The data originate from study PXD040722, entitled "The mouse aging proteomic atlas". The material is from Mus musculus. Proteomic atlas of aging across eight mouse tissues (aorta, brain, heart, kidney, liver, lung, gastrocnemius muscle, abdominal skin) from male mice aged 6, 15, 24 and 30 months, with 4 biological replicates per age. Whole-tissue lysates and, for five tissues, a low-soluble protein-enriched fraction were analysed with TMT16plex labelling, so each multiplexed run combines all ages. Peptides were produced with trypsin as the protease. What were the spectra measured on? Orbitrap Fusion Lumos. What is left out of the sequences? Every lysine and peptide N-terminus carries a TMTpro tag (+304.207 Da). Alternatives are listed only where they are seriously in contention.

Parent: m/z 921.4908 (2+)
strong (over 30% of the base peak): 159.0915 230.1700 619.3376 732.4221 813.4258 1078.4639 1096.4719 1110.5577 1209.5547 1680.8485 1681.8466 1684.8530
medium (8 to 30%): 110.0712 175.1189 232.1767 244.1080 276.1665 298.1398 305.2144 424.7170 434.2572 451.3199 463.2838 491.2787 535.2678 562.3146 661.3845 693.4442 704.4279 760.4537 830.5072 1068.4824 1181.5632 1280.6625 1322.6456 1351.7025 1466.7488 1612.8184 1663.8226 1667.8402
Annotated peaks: imm(W) = 159.09, y1 = 175.12, y2 = 276.17, internal PAE = 298.14, intact tag = 305.21, a2 = 463.28, b2 = 491.28, b3 = 562.31, b4 = 619.34, a5 = 704.43, b5 = 732.42, y6 = 813.43, y9 = 1110.56, y11 = 1280.66, y12 = 1351.70
Shortlist:
* GEAGIPAEFSIW[Trp->Kynurenin]TR [0.85]
Backbone bonds with an ion: 7 of 13; Protein match: Filamin-B (Flnb, Q80X90); Location: 2206-2219; Taxon: Mus musculus; Precursor neutral mass: 1840.967 Da